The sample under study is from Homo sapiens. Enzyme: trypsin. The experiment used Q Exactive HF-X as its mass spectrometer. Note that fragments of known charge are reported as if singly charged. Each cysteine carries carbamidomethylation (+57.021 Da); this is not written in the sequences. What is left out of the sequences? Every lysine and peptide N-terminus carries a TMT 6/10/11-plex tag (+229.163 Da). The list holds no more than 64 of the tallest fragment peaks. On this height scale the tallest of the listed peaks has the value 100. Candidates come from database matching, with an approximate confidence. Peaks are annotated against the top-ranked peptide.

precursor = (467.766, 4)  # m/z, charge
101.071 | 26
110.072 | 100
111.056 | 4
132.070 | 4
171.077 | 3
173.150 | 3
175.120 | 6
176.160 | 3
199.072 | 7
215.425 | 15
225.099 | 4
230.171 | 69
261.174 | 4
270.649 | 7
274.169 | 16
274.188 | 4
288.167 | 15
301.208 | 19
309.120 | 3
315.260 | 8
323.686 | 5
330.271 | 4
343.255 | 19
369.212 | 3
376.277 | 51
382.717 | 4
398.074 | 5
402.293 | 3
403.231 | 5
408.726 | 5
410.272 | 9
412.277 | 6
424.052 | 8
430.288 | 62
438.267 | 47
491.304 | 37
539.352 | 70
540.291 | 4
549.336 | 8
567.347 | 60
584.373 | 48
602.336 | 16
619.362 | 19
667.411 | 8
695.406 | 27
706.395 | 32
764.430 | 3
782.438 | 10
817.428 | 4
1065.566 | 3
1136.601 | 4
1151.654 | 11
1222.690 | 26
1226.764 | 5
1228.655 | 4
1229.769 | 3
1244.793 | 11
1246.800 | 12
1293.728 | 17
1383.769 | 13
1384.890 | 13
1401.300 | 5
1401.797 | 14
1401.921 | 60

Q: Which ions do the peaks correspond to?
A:
376.277 → y1 +K
1151.654 → y5
1222.690 → y6 +A
1293.728 → y7 +A
301.208 → b1 +A
438.267 → b2 +H
288.167 → b3²⁺ +H
323.686 → b4²⁺ +A
410.272 → a2
110.072 → imm. H
230.171 → intact tag

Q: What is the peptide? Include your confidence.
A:
- AHHAACKEEK, 99%

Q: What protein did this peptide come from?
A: Protein kinase C and casein kinase substrate in neurons protein 2 (PACSIN2, Q9UNF0), residues 158 to 167.

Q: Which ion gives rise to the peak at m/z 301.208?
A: The annotation at m/z 301.208 is b1, which stands for the first residue (A), charge 1+.

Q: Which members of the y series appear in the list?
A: y1, y5, y6 and y7.

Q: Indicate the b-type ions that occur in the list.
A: b1, b2, b3 and b4.